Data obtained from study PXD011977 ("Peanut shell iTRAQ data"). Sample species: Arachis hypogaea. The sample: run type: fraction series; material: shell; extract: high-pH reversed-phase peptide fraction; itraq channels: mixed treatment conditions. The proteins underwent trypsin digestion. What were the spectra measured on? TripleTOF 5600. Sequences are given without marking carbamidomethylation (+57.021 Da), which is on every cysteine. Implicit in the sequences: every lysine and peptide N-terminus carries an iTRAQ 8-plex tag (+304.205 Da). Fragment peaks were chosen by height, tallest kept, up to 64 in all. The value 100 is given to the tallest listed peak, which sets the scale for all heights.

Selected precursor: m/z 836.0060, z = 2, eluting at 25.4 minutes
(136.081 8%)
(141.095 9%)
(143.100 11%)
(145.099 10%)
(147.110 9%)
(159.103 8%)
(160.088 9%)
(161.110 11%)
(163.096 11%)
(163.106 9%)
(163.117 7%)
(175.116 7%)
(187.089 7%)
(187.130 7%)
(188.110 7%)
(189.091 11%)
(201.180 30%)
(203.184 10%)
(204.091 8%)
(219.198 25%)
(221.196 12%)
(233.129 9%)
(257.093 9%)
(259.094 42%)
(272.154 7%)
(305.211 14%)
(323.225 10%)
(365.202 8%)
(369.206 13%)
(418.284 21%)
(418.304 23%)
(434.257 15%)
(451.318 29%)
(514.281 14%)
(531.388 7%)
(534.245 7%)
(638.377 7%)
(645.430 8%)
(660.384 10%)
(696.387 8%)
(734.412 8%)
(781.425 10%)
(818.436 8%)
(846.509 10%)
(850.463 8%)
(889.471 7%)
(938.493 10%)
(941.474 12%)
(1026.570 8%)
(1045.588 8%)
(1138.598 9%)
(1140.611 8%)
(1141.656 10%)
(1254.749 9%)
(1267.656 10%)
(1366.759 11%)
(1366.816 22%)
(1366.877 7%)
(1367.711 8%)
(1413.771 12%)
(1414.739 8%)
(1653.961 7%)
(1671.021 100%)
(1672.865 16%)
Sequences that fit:
  LIGGSNFGGLK 0.90
Mods: only the fixed ones
Formula: C62[13C]14H127N19[15N]2O20
Theoretical neutral mass: 1669.9977 Da
Neutral mass: 1669.997 Da
Peak annotations:
b_1 418.304
y_1 451.318
b_2 531.388
b_4 645.430
b_6 846.509
y_7 1026.570
y_9 1140.611
precursor 1671.021